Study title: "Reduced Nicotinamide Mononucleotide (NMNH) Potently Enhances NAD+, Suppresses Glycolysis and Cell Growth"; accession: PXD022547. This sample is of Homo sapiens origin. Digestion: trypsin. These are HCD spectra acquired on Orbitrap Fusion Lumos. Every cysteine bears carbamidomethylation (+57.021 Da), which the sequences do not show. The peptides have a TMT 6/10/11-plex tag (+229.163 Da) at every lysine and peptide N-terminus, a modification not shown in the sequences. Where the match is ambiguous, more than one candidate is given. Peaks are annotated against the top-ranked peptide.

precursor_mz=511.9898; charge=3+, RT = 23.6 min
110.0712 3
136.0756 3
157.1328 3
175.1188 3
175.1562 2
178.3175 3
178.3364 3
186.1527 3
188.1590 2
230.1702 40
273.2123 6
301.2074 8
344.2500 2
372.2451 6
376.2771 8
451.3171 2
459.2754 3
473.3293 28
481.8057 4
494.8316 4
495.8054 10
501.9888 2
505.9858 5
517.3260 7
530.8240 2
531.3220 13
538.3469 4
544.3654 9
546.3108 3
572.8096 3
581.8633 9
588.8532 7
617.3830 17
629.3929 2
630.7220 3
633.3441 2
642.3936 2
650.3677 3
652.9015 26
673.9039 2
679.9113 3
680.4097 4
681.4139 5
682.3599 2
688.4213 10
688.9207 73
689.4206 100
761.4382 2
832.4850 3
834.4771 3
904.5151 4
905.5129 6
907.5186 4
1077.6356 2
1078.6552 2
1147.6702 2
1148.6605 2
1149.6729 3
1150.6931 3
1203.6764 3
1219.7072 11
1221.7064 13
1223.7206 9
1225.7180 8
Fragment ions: 230.17 (whole tag), 473.33 (y2), 617.38 (y8²⁺), 531.32 (b7²⁺), 495.81 (b6²⁺), 544.37 (y3), 581.86 (y7²⁺), 301.21 (b1), 376.28 (y1), 372.25 (b2), 273.21 (a1), 505.99 (precursor-H2O³⁺), 494.83 (y5²⁺), 538.35 (y6²⁺), 459.28 (b3), 546.31 (b4), 451.32 (y4²⁺), 633.34 (b5), 344.25 (a2)
Match: AASSSKAPK - 0.99
Modifications: only the fixed ones
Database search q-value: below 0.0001